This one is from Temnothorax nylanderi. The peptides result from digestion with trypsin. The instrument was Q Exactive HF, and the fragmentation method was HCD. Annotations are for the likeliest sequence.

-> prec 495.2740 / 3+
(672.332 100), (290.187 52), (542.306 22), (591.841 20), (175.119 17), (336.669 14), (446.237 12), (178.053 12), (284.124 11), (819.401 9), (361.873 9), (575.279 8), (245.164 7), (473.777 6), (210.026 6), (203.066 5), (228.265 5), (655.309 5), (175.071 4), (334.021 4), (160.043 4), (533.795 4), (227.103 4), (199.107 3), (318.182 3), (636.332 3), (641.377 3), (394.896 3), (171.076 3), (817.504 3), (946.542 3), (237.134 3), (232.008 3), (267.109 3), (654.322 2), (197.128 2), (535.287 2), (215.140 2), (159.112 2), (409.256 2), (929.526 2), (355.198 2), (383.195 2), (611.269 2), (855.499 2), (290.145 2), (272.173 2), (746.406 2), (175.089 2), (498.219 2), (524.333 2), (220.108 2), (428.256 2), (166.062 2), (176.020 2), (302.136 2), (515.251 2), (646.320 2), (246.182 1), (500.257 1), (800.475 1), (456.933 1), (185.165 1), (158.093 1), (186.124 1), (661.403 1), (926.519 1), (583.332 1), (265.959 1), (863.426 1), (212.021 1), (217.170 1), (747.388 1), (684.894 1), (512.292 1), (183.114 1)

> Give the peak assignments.
ion	m/z
y1	175.12
y2	272.17
y6	817.50
y6++	409.26
y7	946.54
y7++	473.78
y8++	542.31
y9++	591.84
y9+++	394.90
y10++	641.38
y11++	684.89
y11+++	456.93
b2	203.07
b3	302.14
y1-NH3	158.09
y4-NH3	524.33
y6-NH3	800.48
y7-NH3	929.53
y8-NH3++	533.80
y9-NH3++	583.33
b3-H2O	284.12
b4-H2O	383.20
a2	175.07

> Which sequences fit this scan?
DSVVHEYILRPR
Chance of being right: 99%
Runners-up: n/a